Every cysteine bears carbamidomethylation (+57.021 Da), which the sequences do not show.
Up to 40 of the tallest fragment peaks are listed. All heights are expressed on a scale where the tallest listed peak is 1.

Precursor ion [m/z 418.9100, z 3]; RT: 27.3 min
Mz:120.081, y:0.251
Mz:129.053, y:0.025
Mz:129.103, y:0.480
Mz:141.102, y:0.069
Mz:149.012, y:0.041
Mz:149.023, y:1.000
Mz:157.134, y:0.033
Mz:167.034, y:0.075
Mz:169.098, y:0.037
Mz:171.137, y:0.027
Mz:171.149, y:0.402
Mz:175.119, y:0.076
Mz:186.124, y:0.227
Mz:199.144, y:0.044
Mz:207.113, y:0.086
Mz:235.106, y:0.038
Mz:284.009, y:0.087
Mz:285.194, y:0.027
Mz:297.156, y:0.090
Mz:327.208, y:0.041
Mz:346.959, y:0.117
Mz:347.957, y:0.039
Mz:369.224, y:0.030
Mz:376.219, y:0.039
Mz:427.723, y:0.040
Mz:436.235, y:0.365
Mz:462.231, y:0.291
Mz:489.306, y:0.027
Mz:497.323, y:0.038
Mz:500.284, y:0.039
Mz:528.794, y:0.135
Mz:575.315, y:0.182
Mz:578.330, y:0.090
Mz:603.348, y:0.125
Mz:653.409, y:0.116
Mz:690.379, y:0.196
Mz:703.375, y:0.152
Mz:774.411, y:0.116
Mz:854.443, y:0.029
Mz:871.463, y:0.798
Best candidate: VVGKPAQLGTQ(deam)R
Confidence in the match: 0.99
Other possibilities: none found
Mods: deamidation on Q11 | Calculated monoisotopic mass: 1253.7092 Da | Matched intensity: 52% | Cleavages seen: 9 of 11 | Species: Homo sapiens | Measured neutral mass: 1253.708 Da | Residues whose order the peaks leave open: G9-Q11
Labelled peaks:
141.102 int(PA-CO)
169.098 int(PA)
171.149 a(2)+
175.119 y(1)+
186.124 int(GK)
199.144 b(2)+
285.194 int(VGK)
297.156 int(PAQ)
427.723 y(8)-NH3++
436.235 y(8)++
462.231 y(4)+
500.284 y(9)++
528.794 y(10)++
575.315 y(5)+
578.330 y(11)++
703.375 y(6)+
774.411 y(7)+
854.443 y(8)-NH3+
871.463 y(8)+

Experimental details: Derived from Homo sapiens. Proteolysis: trypsin. The fragments were produced by HCD.